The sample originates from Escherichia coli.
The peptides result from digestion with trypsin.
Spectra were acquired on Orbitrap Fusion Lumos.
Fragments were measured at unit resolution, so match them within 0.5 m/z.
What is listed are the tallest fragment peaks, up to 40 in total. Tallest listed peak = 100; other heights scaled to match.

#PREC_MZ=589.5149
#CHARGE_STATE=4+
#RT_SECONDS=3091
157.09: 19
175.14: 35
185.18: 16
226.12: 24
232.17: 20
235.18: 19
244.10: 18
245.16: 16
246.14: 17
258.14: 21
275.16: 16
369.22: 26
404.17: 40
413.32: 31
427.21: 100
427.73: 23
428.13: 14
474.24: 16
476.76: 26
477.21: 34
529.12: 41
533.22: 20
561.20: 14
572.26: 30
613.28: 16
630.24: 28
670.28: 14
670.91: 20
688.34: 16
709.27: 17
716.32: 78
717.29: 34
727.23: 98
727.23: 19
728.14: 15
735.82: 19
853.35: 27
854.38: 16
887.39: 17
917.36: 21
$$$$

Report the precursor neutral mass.
That works out to 2354.030 Da: (m/z − 1.00728) × 4.

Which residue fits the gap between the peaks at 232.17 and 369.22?
Gap of 137.05 observed, consistent with residue mass 137.06 for histidine (H).

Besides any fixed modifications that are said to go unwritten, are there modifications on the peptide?
Yes, this peptide carries carbamidomethylation on C10, carbamidomethylation on C13 and carbamidomethylation on C16.

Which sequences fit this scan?
TRESIEHVLC[Carbamidomethyl]NEC[Carbamidomethyl]PTC[Carbamidomethyl]HGR 0.99

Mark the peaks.
427.21 = b7(2+), 727.23 = y6, 716.32 = b6, 529.12 = y4, 175.14 = y1, 477.21 = b8(2+), 717.29 = b6+i, 630.24 = y5, 853.35 = b7, 369.22 = y3, 258.14 = b2, 533.22 = b9(2+), 232.17 = y2, 157.09 = y1-H2O, 887.39 = y7, 709.27 = y6-H2O, 854.38 = b7+i, 474.24 = b4, 613.28 = b10(2+) or y5-NH3, 185.18 = y3(2+) or b3-H2O(2+), 688.34 = a6, 670.28 = b11(2+)

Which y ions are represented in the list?
y1, y2, y3, y4, y5, y6 and y7.